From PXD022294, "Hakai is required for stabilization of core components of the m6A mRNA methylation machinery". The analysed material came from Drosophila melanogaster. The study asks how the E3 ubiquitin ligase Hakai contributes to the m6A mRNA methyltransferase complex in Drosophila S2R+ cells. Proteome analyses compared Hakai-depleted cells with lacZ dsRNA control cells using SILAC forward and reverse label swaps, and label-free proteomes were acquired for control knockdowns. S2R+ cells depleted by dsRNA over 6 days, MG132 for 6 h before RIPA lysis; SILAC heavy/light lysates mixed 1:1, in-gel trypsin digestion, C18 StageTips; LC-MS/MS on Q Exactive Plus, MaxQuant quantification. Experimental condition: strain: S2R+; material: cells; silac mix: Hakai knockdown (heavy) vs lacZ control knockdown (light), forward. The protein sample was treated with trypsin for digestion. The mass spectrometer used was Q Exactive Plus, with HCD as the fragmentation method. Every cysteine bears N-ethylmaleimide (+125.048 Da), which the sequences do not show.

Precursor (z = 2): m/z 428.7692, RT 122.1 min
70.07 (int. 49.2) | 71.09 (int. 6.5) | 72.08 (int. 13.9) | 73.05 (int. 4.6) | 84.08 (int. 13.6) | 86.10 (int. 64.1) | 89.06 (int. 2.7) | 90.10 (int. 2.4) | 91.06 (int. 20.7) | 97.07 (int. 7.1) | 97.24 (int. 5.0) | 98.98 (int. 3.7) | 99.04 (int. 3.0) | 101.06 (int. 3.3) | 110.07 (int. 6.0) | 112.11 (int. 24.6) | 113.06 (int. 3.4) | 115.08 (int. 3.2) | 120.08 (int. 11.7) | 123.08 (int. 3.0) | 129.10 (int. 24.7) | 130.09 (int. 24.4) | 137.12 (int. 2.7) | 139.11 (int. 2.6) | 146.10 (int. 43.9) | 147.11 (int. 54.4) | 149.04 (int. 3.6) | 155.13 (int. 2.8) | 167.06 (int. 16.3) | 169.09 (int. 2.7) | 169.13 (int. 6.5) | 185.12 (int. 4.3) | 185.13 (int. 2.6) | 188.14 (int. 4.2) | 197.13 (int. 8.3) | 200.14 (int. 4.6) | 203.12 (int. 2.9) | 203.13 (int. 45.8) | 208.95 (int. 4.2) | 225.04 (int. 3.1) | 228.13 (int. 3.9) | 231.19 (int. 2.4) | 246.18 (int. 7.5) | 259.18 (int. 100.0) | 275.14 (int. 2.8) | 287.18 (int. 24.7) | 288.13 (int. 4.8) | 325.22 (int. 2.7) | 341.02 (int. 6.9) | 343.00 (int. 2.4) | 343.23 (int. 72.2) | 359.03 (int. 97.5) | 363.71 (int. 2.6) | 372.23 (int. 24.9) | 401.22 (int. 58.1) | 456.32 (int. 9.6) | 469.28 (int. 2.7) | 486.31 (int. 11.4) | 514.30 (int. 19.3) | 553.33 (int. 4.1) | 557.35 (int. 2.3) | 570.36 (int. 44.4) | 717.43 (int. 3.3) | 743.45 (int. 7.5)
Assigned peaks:
y1	147.11
y2	246.18
y3	343.23
y4	456.32
y5	570.36
y6	717.43
b2	287.18
b3	401.22
b4	514.30
y1-18	129.10
y1-17	130.09
y3-18	325.22
y5-17	553.33
a1	112.11
a2	259.18
a4	486.31
internal PV-28	169.13
internal PV	197.13
internal NI-28	200.14
internal NI	228.13
immonium P	70.07
immonium V	72.08
immonium K-17	84.08
immonium L/I	86.10
immonium F	120.08
Peptide: (+26.02)-LFNIPVK - strong, 85%
Mods: an acetaldehyde adduct on the N-terminus | Intensity explained: 64% | Bond coverage: 6 of 6 | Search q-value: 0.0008 | Taxon: Drosophila melanogaster | Measured neutral mass: 855.524 Da